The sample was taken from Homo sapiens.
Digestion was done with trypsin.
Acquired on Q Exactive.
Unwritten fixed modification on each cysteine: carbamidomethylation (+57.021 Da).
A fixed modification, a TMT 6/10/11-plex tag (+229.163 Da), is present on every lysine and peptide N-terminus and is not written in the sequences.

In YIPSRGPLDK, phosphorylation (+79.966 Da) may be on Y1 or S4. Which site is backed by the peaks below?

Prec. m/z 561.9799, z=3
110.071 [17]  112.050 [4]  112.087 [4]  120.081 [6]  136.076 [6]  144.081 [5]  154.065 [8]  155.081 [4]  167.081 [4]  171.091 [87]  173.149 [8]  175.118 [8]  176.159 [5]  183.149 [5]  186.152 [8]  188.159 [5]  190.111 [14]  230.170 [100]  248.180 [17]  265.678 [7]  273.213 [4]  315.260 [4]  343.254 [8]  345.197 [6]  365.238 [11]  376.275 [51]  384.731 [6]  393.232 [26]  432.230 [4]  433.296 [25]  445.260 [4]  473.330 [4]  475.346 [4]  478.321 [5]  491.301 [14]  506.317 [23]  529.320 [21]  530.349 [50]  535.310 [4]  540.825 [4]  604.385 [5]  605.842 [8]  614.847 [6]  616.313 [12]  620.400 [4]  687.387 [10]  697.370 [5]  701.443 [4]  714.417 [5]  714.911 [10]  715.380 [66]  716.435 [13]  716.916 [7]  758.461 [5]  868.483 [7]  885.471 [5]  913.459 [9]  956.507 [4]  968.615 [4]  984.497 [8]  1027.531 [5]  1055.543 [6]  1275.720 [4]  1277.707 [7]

ion(s): b1 at 393.232 and b2 at 506.317 | fits: S4 | does not fit: Y1. It sits on S4: YIPS[Phospho]RGPLDK.

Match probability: 0.99
Labelled peaks: 112.09 imm R-17, 136.08 imm Y, 230.17 cleaved tag, 365.24 a1, 376.28 y1, 393.23 b1, 478.32 a2, 491.30 y2, 506.32 b2, 529.32 p-98^3, 540.83 y8-98^2, 604.39 y3, 605.84 b9-98^2, 701.44 y4, 758.46 y5